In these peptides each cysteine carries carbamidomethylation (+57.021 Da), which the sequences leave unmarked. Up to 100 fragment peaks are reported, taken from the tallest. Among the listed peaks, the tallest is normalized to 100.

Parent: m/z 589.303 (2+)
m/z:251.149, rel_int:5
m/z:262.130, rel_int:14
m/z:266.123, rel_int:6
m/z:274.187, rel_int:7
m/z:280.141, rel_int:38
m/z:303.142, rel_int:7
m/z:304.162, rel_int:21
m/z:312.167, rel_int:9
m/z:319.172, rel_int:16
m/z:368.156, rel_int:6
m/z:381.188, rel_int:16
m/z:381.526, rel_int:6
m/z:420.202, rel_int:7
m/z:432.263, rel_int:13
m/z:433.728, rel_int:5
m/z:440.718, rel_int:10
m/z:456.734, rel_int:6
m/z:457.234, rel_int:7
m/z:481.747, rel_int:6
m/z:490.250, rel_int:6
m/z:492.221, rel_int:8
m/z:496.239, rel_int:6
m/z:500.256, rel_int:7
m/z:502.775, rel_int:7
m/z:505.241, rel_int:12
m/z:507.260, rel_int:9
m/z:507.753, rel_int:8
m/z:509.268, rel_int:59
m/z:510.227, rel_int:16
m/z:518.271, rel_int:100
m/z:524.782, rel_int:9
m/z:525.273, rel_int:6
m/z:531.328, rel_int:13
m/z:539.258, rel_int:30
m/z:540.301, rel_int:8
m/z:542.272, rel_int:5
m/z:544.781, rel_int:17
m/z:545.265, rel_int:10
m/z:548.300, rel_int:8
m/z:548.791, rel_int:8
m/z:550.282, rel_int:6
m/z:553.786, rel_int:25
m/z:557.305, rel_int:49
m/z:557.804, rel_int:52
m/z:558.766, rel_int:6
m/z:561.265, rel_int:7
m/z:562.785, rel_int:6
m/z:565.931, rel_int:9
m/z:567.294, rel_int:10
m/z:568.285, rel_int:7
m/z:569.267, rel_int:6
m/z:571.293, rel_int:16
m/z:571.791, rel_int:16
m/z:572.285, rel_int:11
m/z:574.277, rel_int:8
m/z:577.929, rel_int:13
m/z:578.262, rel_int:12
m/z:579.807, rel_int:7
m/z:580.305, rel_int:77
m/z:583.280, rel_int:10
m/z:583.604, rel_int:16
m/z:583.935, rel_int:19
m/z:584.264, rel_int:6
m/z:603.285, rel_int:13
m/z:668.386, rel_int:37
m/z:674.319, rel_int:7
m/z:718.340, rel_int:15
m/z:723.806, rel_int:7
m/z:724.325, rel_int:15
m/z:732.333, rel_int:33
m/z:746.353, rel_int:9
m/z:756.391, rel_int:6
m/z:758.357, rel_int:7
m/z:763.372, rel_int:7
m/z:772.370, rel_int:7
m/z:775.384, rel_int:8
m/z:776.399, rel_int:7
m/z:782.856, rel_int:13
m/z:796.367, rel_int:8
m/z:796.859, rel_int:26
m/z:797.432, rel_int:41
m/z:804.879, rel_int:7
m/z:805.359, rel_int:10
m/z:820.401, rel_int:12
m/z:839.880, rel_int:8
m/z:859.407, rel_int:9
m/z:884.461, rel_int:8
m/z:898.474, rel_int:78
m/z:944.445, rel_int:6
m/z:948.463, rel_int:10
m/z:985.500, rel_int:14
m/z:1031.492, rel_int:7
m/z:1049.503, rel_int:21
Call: AAHTEHVLGSR - 0.90
Elemental formula: C49H80N18O16 | Calculated mass: 1176.6000 Da | Matched intensity: 43% | Cleavages seen: 8 of 10 | From protein: Rhs element Vgr family protein (MXAN_5573, Q1D0W1) | Residues: 631-641 | Species: Myxococcus xanthus | Measured neutral mass: 1176.591 Da | Order taken from the database: G9-R11
Labelled peaks:
mz,ion
262.130,b3-H2O+
280.141,b3+
319.172,y3+
368.156,int. HTE
381.188,b4+
432.263,y4+
492.221,b5-H2O+
509.268,y9-H2O++
510.227,b5+
518.271,y9++
531.328,y5+
544.781,y10-H2O++
545.265,y10-NH3++
553.786,y10++
580.305,prec-H2O++
668.386,y6+
746.353,b7+
797.432,y7+
898.474,y8+
985.500,b10-H2O+

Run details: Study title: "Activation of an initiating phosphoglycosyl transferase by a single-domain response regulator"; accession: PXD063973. Organism: Myxococcus xanthus DK 1622. Conditions of this sample: strain: DK1622 background; material: cells. Digestion protease: trypsin. Recorded with HCD fragmentation (instrument: Orbitrap Exploris 480).